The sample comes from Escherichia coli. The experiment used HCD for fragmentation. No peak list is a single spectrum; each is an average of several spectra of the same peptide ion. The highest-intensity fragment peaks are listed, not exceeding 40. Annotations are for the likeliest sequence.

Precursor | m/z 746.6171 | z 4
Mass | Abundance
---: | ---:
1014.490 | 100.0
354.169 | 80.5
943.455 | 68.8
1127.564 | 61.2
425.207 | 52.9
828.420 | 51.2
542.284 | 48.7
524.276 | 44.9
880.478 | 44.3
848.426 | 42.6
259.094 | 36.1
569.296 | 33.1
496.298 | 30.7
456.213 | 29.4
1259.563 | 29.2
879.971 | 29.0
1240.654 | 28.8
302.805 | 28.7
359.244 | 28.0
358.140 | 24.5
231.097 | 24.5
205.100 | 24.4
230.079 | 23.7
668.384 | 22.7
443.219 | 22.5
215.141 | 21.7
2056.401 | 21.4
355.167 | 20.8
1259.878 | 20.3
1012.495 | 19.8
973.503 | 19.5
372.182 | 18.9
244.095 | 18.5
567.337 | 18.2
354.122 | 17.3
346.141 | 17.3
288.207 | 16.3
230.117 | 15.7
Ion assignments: 288.207 is y2, 359.244 is y3, 496.298 is y4, 567.337 is y5, 668.384 is y6, 828.420 is y7, 943.455 is y8, 1014.490 is y9, 1127.564 is y10, 1240.654 is y11, 848.426 is y16++, 259.094 is b2, 372.182 is b3, 443.219 is b4, 542.284 is b5, 354.169 is b3-H2O, 425.207 is b4-H2O, 524.276 is b5-H2O, 231.097 is a2, 205.100 is FG internal, 230.117 is TGA internal, 244.095 is DQ internal, 456.213 is PTGAE internal, 569.296 is PTGAEL internal, 355.167 is b3-H2O 13C
Interpretation: EELAVIN[Deamidated]DQFGAPTGAELLADC[Carbamidomethyl]TAHAIR
P(correct): 0.98
Modified residues: deamidation on N7 and carbamidomethylation on C22; Calculated mass: 2982.4393 Da; Share of listed intensity explained: 75%; Backbone bonds with an ion: 15 of 27; Taxon: Escherichia coli